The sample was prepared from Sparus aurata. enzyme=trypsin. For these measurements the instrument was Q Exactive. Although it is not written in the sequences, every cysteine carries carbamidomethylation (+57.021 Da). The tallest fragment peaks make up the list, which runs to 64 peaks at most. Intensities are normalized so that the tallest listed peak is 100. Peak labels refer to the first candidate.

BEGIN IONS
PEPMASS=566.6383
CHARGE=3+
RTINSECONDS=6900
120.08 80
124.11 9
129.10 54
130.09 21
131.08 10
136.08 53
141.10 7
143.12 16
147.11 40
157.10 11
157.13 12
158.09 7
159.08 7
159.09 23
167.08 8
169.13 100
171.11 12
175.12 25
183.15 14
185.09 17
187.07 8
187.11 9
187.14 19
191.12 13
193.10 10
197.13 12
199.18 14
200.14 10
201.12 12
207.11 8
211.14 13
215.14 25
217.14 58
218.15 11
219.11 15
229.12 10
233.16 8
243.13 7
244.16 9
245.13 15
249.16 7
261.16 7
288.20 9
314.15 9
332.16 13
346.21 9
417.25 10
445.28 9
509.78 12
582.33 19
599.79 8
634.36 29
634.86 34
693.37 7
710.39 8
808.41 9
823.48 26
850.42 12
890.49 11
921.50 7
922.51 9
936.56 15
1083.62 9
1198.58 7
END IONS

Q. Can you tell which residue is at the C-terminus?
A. Lysine, i.e. K.

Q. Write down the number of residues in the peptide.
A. Its length is 15 residues.

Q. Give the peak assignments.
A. 147.11 y1 +K, 218.15 y2 +A, 346.21 y3 +Q, 445.28 y4 +V, 582.33 y5 +H, 710.39 y6 +Q, 823.48 y7 +L, 936.56 y8 +I, 1083.62 y9 +F, 634.36 y11++ +PS, 245.13 b2 +LM, 129.10 y1-H2O, 130.09 y1-NH3, 200.14 y2-H2O, 201.12 y2-NH3, 693.37 y6-NH3, 217.14 a2, 314.15 int(PSF-H2O), 332.16 int(PSF), 120.08 Imm-F, 634.86 y11++ isotope

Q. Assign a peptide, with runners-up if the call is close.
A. LMADPSFILQHVQAK (prob. 0.99)

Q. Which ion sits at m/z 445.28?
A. m/z 445.28 represents y4, namely the last 4 residues (VQAK), charge 1+.